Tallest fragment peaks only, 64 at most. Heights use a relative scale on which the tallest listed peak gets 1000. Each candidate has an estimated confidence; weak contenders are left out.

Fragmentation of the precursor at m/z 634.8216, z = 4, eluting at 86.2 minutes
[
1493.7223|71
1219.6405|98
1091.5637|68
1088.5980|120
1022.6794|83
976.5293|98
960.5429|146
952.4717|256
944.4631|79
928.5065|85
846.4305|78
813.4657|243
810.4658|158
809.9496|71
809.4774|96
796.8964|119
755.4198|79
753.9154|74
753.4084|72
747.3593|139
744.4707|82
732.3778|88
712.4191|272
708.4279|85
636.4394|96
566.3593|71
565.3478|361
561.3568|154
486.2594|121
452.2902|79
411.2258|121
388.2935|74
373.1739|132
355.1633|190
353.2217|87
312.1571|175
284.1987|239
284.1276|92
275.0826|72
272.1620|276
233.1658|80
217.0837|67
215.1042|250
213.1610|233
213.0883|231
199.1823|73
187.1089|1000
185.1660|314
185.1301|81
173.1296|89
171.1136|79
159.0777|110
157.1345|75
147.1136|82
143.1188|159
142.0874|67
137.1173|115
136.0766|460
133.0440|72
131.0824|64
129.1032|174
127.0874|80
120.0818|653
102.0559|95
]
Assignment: DVSALFPDVVNC[Carbamidomethyl]MQTDNLELKK
Match confidence: almost certain, 99%
PTMs: carbamidomethylation on C12 | Explained intensity: 47% | Precursor neutral mass: 2535.257 Da | Order not shown by the fragments: D1-V2, S3-A4, P7-D8, N11-C12, T15-D16, N17-E19, L20-K21
Peak annotations: 102.0559 = Imm-E | 120.0818 = Imm-F | 129.1032 = y1-H2O | 133.0440 = Imm-C(cam) | 147.1136 = y1 | 187.1089 = a2 | 215.1042 = b2 | 272.1620 = int(SAL) | 284.1276 = b3-H2O | 312.1571 = int(PDV) | 355.1633 = b4-H2O | 373.1739 = b4 | 388.2935 = y3 | 411.2258 = int(PDVV) | 486.2594 = b5 | 744.4707 = y6 | 747.3593 = y12++ | 796.8964 = y13++ | 846.4305 = y14++ | 952.4717 = y16++ | 960.5429 = y8 | 1088.5980 = y9 | 1219.6405 = y10 | 1493.7223 = y12

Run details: Sample species: Homo sapiens. Conditions of this sample: extract: whole proteome; method: triplex SILAC (light/medium/heavy), basic reversed-phase fractionation, Q Exactive; silac mix: light DMSO, medium lenalidomide 1 uM, heavy lenalidomide 10 uM; fraction: 16. Cleaved with trypsin. Acquired with HCD fragmentation.